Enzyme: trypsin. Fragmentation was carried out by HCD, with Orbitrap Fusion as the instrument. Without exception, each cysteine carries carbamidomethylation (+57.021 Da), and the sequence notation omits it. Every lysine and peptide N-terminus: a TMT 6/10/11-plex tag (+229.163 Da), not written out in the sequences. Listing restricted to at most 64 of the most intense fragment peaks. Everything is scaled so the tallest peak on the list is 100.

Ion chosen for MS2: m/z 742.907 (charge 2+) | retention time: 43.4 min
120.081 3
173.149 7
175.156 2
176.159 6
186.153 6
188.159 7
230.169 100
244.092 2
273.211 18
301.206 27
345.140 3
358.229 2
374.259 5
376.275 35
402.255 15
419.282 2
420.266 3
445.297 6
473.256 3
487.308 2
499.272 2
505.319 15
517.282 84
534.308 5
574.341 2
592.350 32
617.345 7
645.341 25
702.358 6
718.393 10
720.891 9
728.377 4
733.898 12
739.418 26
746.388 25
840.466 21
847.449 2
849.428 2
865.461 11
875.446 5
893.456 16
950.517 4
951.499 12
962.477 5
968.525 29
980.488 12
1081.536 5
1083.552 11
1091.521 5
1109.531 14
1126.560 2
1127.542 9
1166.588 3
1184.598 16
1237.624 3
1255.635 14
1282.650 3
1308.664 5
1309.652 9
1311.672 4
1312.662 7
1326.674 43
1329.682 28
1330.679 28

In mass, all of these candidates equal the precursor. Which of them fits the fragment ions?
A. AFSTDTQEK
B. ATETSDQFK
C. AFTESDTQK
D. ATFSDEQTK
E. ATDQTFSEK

E, i.e. ATDQTFSEK. Matches among the b and y ions: 7 for A, 7 for B, 4 for C, 6 for D and 16 for E.

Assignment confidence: 0.99
What each peak is: y1 376.275; y2 505.319; y3 592.350; y4 739.418; y5 840.466; y6 968.525; y7 1083.552; y8 1184.598; b1 301.206; b2 402.255; b3 517.282; b4 645.341; b5 746.388; b6 893.456; b7 980.488; b8 1109.531; y2-H2O 487.308; y3-H2O 574.341; y6-H2O 950.517; y6-NH3 951.499; y8-H2O 1166.588; b3-H2O 499.272; b5-H2O 728.377; b6-H2O 875.446; b7-H2O 962.477; b8-H2O 1091.521; a1 273.211; a2 374.259; a4 617.345; a5 718.393; a6 865.461; a8 1081.536; prec-H2O^2 733.898; internal DQ 244.092; internal TDQ 345.140; Imm-F 120.081; intact tag 230.169